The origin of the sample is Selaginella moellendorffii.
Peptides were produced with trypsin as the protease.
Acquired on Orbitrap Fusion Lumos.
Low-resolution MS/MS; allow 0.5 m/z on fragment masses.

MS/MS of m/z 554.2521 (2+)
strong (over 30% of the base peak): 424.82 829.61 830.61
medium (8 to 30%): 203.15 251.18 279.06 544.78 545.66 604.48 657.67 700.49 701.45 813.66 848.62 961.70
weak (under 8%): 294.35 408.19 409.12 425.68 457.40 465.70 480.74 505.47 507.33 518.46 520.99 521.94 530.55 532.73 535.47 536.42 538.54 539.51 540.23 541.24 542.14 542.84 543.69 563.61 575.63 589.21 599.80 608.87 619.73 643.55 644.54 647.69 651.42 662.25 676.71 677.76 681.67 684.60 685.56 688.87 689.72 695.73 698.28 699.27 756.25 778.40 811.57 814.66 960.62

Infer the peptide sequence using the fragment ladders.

The neutral mass of the precursor (m/z 554.2521, 2+) is 1106.490 Da.

y series, read from the C-terminus, starting from water plus a proton (19.018):
y2 294.35: +275.33 = a gap that fits F + K/Q, or K/Q + M(+15.99) (order open)
y3 457.40: +163.05 = Y
y4 643.55: +186.15 = W
y5 700.49: +56.94 = G
y6 829.61: +129.12 = E
y7 960.62: +131.01 = M
What is left from the last y ion to MH+: 146.88 = F

The b-ion series, read from the N-terminus, with a start of 1.007 (one proton):
b2 279.06: +278.05 = a gap that fits D + Y, or F + M, or M + M(+15.99) (order open)
b3 408.19: +129.13 = E
b5 651.42: +243.23 = a gap that fits D + K/Q, or E + N, or G + W, or R + S (order open)
b7 961.70: +310.28 = a gap that fits F + Y, or M(+15.99) + Y (order open)
Last b ion to whole peptide (MH+, less water): 127.79 = K/Q

The complement of y 294.35 lies 147.55 from b 961.70: F

It matches FMEGWYFK, which is 1106.490 Da by calculation. The ladders do not distinguish K from Q.

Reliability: 0.99
Fragment assignments:
m/z 829.61: y6
m/z 830.61: y6+i
m/z 545.66: precursor-H2O²⁺
m/z 700.49: y5
m/z 251.18: a2
m/z 279.06: b2
m/z 701.45: y5+i
m/z 961.70: b7
m/z 960.62: y7
m/z 408.19: b3
m/z 457.40: y3
m/z 651.42: b5
m/z 643.55: y4
m/z 811.57: y6-H2O
m/z 294.35: y2